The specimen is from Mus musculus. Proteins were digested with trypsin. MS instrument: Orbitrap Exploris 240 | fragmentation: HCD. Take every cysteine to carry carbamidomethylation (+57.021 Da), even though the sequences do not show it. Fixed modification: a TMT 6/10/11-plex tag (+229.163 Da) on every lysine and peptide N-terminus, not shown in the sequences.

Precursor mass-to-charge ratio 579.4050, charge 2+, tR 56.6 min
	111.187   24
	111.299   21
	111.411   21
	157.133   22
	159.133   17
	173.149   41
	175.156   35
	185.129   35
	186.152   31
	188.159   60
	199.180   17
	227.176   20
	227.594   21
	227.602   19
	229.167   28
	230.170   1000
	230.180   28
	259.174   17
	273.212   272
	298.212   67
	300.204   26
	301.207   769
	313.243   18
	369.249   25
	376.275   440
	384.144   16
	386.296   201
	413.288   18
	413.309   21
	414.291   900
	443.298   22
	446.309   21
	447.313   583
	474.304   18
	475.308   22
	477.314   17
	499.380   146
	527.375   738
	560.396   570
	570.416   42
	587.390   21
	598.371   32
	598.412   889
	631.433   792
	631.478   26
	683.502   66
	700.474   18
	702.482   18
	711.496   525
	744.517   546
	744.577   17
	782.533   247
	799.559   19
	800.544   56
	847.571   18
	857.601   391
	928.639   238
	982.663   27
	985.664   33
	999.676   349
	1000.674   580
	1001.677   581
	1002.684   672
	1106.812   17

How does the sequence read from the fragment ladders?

The uncharged mass of the precursor at m/z 579.4050 (2+) is 1156.795 Da.

y series read C-terminus first; origin at water plus a proton (19.018):
y1 376.275: +357.257 = K(+229.16)
y2 447.313: +71.038 = A
y3 560.396: +113.083 = L/I
y4 631.433: +71.037 = A
y5 744.517: +113.084 = L/I
y6 857.601: +113.084 = L/I
Going from the last y ion to the whole peptide (MH+): 300.20 = A with the terminal +229.16

The b ladder begins at 1.007 (a proton) and is read from the N-terminus:
b1 301.207: +300.200 = A with the terminal +229.16
b2 414.291: +113.084 = L/I
b3 527.375: +113.084 = L/I
b4 598.412: +71.037 = A
b5 711.496: +113.084 = L/I
b6 782.533: +71.037 = A
Beyond the last b ion, up to the whole peptide (MH+, less water): 357.26 = K(+229.16)

Record: peptide ALLALAK, matched; mass 1156.795 Da, calculated. Note that the steps do not separate L from I.

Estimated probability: 0.98
Assignments: 376.275 (y1), 447.313 (y2), 560.396 (y3), 631.433 (y4), 744.517 (y5), 857.601 (y6), 301.207 (b1), 414.291 (b2), 527.375 (b3), 598.412 (b4), 711.496 (b5), 782.533 (b6), 273.212 (a1), 386.296 (a2), 499.380 (a3), 570.416 (a4), 683.502 (a5), 157.133 (int LA-28), 185.129 (int LA), 199.180 (int LL-28), 227.176 (int LL), 298.212 (int LLA), 369.249 (int LALA), 230.170 (cleaved tag)